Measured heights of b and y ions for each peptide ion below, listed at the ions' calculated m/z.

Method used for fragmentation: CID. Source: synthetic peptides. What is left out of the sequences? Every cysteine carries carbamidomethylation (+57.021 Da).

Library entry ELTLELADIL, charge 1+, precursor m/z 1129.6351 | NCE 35
```
344.182(1) b3
457.266(1) b4
544.334(1) y5
586.308(2) b5
673.377(1) y6
699.392(6) b6
770.429(9) b7
885.456(46) b8
887.508(1) y8
998.540(100) b9
1000.592(1) y9
```

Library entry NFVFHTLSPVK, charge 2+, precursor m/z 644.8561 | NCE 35
```
246.181(2) y2
262.119(21) b2
272.179(1) y5++
323.161(1) b5++
343.234(22) y3
361.187(41) b3
391.232(5) y7++
430.227(27) b7++
430.266(27) y4
464.766(8) y8++
508.255(4) b4
514.300(33) y9++
543.350(7) y5
571.803(1) b10++
587.835(17) y10++
644.398(1) y6
645.314(1) b5
746.362(7) b6
781.457(45) y7
859.446(13) b7
928.525(100) y8
946.478(14) b8
1027.594(38) y9
1043.531(1) b9
1142.599(14) b10
1174.662(1) y10
```

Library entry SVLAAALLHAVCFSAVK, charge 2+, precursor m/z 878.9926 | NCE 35
```
246.181(1) y2
300.192(2) b3
317.218(3) y3
371.229(3) b4
404.250(5) y4
438.769(1) b9++
441.231(2) y8++
442.266(3) b5
474.287(2) b10++
509.761(4) y9++
513.303(16) b6
523.821(4) b11++
551.319(5) y5
566.303(2) y10++
603.837(5) b12++
626.387(12) b7
658.363(6) y12++
677.371(4) b13++
693.882(8) y13++
711.349(31) y6
720.887(6) b14++
729.400(17) y14++
739.471(8) b8
756.406(4) b15++
785.942(17) y15++
805.940(7) b16++
810.418(22) y7
835.477(10) y16++
881.455(1) y8
947.567(20) b10
1018.514(100) y9
1046.636(35) b11
1131.598(51) y10
1206.666(10) b12
1244.682(30) y11
1315.719(21) y12
1353.735(6) b13
1386.756(13) y13
1440.767(5) b14
1457.793(3) y14
1511.804(4) b15
1610.872(12) b16
```

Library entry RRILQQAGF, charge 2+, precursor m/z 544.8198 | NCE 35
```
166.086(15) y1
223.108(24) y2
270.192(3) b4++
294.145(7) y3
313.210(10) b2
334.222(19) b5++
398.251(51) b6++
422.203(7) y4
426.294(5) b3
433.770(39) b7++
462.280(100) b8++
539.378(4) b4
550.262(1) y5
663.346(2) y6
667.436(8) b5
776.430(3) y7
795.495(4) b6
866.532(1) b7
923.553(3) b8
932.531(6) y8
```

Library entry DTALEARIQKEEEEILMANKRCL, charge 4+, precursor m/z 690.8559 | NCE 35
```
217.082(5) b2
254.474(1) y6+++
288.119(8) b3
292.133(1) y2
298.155(1) y7+++
345.689(2) y5++
373.544(3) y9+++
376.212(1) b10+++
379.196(1) b7++
381.208(3) y6++
401.203(5) b4
416.558(1) y10+++
419.226(1) b11+++
435.738(1) b8++
446.728(5) y7++
448.234(7) y3
459.572(1) y11+++
462.240(1) b12+++
499.767(1) b9++
502.587(2) y12+++
503.270(7) y8++
505.255(1) b13+++
530.246(5) b5
545.601(7) y13+++
559.812(14) y9++
563.814(1) b10++
576.329(5) y4
588.299(7) y14+++
601.283(2) b6
623.658(2) b16+++
628.336(6) b11++
630.985(2) y15+++
667.338(4) b17+++
668.680(7) y16+++
688.855(1) y11++
744.393(100) y18+++
753.376(14) y12++
757.378(7) b13++
757.384(7) b7
761.409(16) y6
771.730(2) b20+++
787.407(92) y19+++
817.897(34) y13++
821.900(6) b14++
823.764(4) b21+++
870.468(7) b8
878.442(13) b15++
881.945(23) y14++
882.463(23) y22+++
892.449(17) y7
934.984(8) b16++
945.974(2) y15++
998.527(9) b9
1000.504(4) b17++
1002.516(5) y16++
1005.533(6) y8
1080.567(1) y17++
1093.044(1) b19++
1118.617(2) y9
1126.621(2) b10
1180.607(1) y19++
1247.660(1) y10
1255.664(1) b11
1323.191(1) y22++
1376.703(1) y11
1505.745(1) y12
1634.788(1) y13
```

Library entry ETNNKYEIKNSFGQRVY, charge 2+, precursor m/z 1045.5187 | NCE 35
```
345.140(1) b3
437.251(7) y3
459.183(3) b4
485.741(1) y8++
560.785(1) b9++
565.309(4) y4
587.278(5) b5
606.330(1) y10++
622.331(29) y5
661.323(1) b11++
750.342(15) b6
752.383(5) y12++
763.368(2) b13++
769.399(26) y6
816.431(18) y13++
827.397(3) b14++
856.431(52) y7
873.452(26) y14++
879.384(24) b7
905.448(28) b15++
930.474(26) y15++
954.982(78) b16++
970.474(100) y8
980.997(58) y16++
992.468(23) b8
1098.569(86) y9
1120.563(13) b9
1211.653(69) y10
1234.606(6) b10
1321.638(5) b11
1340.696(66) y11
1468.707(10) b12
1503.759(76) y12
1525.728(2) b13
1631.854(7) y13
1653.787(4) b14
1745.897(1) y14
1859.940(1) y15
```